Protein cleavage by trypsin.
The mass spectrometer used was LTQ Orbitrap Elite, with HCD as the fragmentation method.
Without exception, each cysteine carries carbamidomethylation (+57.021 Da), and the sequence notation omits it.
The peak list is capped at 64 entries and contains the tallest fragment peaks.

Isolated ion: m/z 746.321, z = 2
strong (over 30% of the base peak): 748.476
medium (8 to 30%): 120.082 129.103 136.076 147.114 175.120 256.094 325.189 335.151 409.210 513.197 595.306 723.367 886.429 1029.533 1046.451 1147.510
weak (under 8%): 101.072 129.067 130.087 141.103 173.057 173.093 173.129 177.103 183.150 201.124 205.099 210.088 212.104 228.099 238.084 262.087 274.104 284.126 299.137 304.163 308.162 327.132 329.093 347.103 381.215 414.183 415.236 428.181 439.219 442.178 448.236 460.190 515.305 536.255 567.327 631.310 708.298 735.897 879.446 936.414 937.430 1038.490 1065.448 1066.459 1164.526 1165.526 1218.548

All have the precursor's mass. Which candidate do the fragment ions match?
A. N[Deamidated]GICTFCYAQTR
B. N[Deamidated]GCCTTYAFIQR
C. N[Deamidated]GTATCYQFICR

(C)
Match counts for b and y ions: 2 for A, 2 for B and 11 for C.

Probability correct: 0.98
Fragment matches: y1 175.120 | y2 335.151 | y3 448.236 | y4 595.306 | y5 723.367 | y6 886.429 | y7 1046.451 | y8 1147.510 | y9 1218.548 | b2 173.057 | b3 274.104 | b3-H2O 256.094 | b4-H2O 327.132 | b5-H2O 428.181 | Q immonium 101.072 | F immonium 120.082 | Y immonium 136.076